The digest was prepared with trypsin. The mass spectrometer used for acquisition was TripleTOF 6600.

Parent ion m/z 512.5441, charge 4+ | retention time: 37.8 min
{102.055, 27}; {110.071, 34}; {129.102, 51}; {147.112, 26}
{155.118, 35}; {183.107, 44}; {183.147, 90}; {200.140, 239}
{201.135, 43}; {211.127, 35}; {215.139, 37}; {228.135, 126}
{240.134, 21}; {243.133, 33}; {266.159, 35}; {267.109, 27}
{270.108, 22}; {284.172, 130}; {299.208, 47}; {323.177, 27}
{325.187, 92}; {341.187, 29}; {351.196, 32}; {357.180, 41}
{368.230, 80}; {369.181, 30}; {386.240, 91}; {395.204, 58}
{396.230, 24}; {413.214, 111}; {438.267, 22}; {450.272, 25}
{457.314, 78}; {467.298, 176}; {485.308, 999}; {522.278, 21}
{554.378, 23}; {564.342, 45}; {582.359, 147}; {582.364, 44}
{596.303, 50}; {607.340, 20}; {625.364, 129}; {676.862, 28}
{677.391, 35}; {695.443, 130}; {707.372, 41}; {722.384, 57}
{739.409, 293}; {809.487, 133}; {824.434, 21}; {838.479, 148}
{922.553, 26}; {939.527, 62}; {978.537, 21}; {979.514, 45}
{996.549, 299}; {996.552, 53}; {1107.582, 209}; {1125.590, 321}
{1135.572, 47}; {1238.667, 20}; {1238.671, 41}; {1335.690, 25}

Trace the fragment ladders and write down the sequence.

Neutral mass 2046.147 Da (precursor m/z 512.5441, 4+).

y-ion series, C-terminus onward, starting at 19.018 (water plus a proton):
y1 147.112: +128.094 = K
y2 284.172: +137.060 = H
y3 413.214: +129.042 = E
y5 625.364: +212.150 = a gap that could be L/I + V
y6 739.409: +114.045 = N
y7 838.479: +99.070 = V
y8 939.527: +101.048 = T
y9 996.549: +57.022 = G
y10 1125.590: +129.041 = E
y11 1238.671: +113.081 = L/I
Taking the last y ion from MH+ leaves 808.48 = a gap (residues unknown)

The b ions, taken from the N-terminus, build up from a proton (1.007):
b2 200.140: +199.133 = a gap that could be A + K
b3 299.208: +99.068 = V
b4 386.240: +87.032 = S
b5 485.308: +99.068 = V
b6 582.359: +97.051 = P
b7 695.443: +113.084 = L/I
b8 809.487: +114.044 = N

These steps get as far as {199.133}VSVPLNLEGTVN{212.150}EHK, leaving the gaps open. Leu and Ile weigh the same, so both are written L.

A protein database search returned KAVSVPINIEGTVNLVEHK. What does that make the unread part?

The gap of 199.133 is KA, calculated 199.132.
The gap of 212.150 is LV, calculated 212.152.
Peptide mass: 2046.147 Da (calculated).

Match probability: 99%
Fragment matches: 485.308 is b5; 1125.590 is y10; 996.549 is y9; 739.409 is y6; 200.140 is b2; 1107.582 is y10-H2O; 467.298 is b5-H2O; 838.479 is y7; 582.359 is b6; 809.487 is b8; 284.172 is y2; 695.443 is b7; 625.364 is y5; 228.135 is IN internal; 413.214 is y3; 325.187 is PIN internal; 386.240 is b4; 368.230 is b4-H2O; 457.314 is a5; 939.527 is y8; 395.204 is y3-H2O; 722.384 is y6-NH3; 129.102 is y1-H2O; 299.208 is b3; 979.514 is y9-NH3; 1238.671 is y11; 215.139 is IE-CO internal; 266.159 is y2-H2O; 110.071 is imm. H; 243.133 is IE internal; 676.862 is y12++; 102.055 is imm. E; 267.109 is EH internal; 147.112 is y1; 1335.690 is y12-NH3; 978.537 is y9-H2O